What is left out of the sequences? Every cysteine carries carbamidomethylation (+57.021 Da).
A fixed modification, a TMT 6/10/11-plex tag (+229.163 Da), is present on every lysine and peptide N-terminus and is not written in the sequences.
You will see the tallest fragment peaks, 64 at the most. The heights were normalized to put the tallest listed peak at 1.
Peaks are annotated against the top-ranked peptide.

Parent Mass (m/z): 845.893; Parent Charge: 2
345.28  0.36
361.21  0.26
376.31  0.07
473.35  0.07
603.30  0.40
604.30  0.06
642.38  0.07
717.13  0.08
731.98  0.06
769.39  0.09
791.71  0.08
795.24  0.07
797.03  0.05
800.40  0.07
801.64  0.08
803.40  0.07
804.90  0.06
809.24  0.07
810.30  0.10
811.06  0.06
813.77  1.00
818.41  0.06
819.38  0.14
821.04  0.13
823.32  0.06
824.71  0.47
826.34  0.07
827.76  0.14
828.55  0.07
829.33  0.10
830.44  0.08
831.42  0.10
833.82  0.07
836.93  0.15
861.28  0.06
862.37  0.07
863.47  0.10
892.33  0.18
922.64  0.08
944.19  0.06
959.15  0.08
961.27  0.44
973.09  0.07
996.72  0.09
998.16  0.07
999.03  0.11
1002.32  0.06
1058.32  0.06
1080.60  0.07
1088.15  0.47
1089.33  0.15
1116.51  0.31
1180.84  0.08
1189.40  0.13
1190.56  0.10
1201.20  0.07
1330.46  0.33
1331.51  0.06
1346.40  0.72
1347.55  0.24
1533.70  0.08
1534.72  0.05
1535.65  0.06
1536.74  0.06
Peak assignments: 361.21 is y2, 603.30 is y4, 1346.40 is y10, 345.28 is b1, 826.34 is b5, 1088.15 is b7, 1330.46 is b9, 809.24 is b5-NH3, 836.93 is precursor-H2O^2, 604.30 is y4 M+1, 1089.33 is b7 M+1, 1331.51 is b9 M+1, 1347.55 is y10 M+1
Candidates, best first:
1. N[Deamidated]ASCYFDIEWR (0.95)
Modifications: deamidation on N1
Molecular formula: C73[13C]4H108N17[15N]O23S
Calculated monoisotopic mass: 1689.7660 Da
Share of listed intensity explained: 36%
Bond coverage: 4 of 10
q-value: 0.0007
Protein match: Fascin (FSCN1, Q16658)
Protein positions: 331-341
Species: Homo sapiens
Order taken from the database: A2-Y5, F6-D7, I8-E9, W10-R11

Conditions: Biological source: Homo sapiens. Protein cleavage by trypsin. Spectra were acquired by CID fragmentation; the instrument was Orbitrap Fusion. MS2 resolution: low (0.5 m/z tolerance).